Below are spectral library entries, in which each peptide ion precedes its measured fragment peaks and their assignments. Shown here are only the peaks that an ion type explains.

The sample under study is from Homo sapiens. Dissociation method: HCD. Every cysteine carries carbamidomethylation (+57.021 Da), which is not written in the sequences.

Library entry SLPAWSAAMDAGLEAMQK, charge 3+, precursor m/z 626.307
173.129|100% [a2]
129.103|42% [y1-H2O]
776.399|40% [y7]
606.293|38% [y5]
104.054|37% [immonium M]
147.114|36% [y1]
201.125|36% [b2]
477.253|30% [y4]
159.092|27% [immonium W]
130.087|24% [y1-NH3]
584.285|24% [int PAWSAA]
143.119|22% [int GL-CO]
169.098|20% [int PA]
258.146|18% [y2-NH3]
171.114|18% [int GL]
962.467|17% [y9]
719.371|17% [y6]
247.078|16% [int MD]
275.172|15% [y2]
406.218|14% [y3]
159.077|14% [int SA]
355.177|13% [int PAW]
212.104|13% [int SAA-H2O]
243.135|13% [int LE]
102.056|13% [immonium E]
257.162|11% [y2-H2O]
187.072|10% [int DA]
442.209|10% [int PAWS]
215.140|10% [int LE-CO]
101.072|10% [immonium Q]
847.426|9% [y8]
318.113|9% [int AMD]
183.114|9% [b2-H2O]
588.275|9% [y5-H2O]
141.103|8% [int PA-CO]
513.250|8% [int PAWSA]
244.092|5% [int DAG]
201.088|5% [int EA]
203.085|4% [int AM]
1164.526|4% [y11]
300.157|4% [int GLE]
129.067|4% [int AG]
260.105|4% [int MQ]
175.090|4% [int AM-CO]
242.152|4% [int AGL]
230.114|4% [int SAA]
1093.510|4% [y10]
331.143|3% [int AMQ]
537.281|3% [b5-H2O]
389.148|3% [int AAMD]
Probability correct: 99%

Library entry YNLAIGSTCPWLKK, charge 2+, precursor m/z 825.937
278.112|100% [b2]
391.195|51% [b3]
1076.549|48% [y9]
136.075|41% [immonium Y]
1189.633|24% [y10]
462.232|23% [b4]
299.170|16% [int NLA]
1260.670|16% [y11]
671.420|16% [y5]
129.102|11% [y1-H2O]
228.133|10% [int NL]
261.086|10% [b2-NH3]
275.206|10% [y2]
1019.527|8% [y8]
147.112|7% [y1]
185.128|7% [int LA]
250.117|7% [a2]
445.207|7% [b4-NH3]
284.137|6% [int PW]
397.221|6% [int PWL]
157.133|6% [int LA-CO]
434.237|5% [a4]
525.316|5% [int PWLK]
388.290|5% [y3]
932.496|4% [y7]
1373.754|4% [y12]
831.450|4% [y6]
200.138|4% [int NL-CO]
595.320|4% [y10++]
412.254|3% [int NLAI]
130.086|3% [y1-NH3]
242.185|3% [int LK]
363.201|3% [a3]
687.382|3% [y12++]
1058.538|3% [y9-H2O]
630.839|3% [y11++]
575.313|2% [b5]
547.321|2% [a5]
373.185|2% [b3-H2O]
256.144|2% [int PW-CO]
538.779|2% [y9++]
374.168|2% [b3-NH3]
257.195|2% [y2-H2O]
557.247|2% [int CPWL]
298.211|2% [int LAI]
444.166|2% [int CPW]
1171.618|2% [y10-H2O]
558.292|1% [b5-NH3]
444.222|1% [b4-H2O]
574.367|1% [y4]
159.091|1% [immonium W]
133.042|1% [immonium C(cam)]
Probability correct: 99%

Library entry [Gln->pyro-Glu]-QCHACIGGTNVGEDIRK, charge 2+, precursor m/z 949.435
409.128|100% [b3]
416.298|92% [y3]
1145.591|89% [y11]
640.197|86% [b5]
480.166|68% [b4]
1418.700|41% [y13]
381.134|36% [a3]
612.202|33% [a5]
1258.679|33% [y12]
1088.572|27% [y10]
1490.773|23% [y14 isotope]
1489.767|23% [y14]
717.394|19% [y6]
452.171|16% [a4]
1031.558|14% [y9]
1082.425|14% [b10]
725.291|13% [a6]
303.214|12% [y2]
753.285|12% [b6]
1181.492|11% [b11]
147.113|8% [y1]
619.767|7% [b12++]
Probability correct: 99%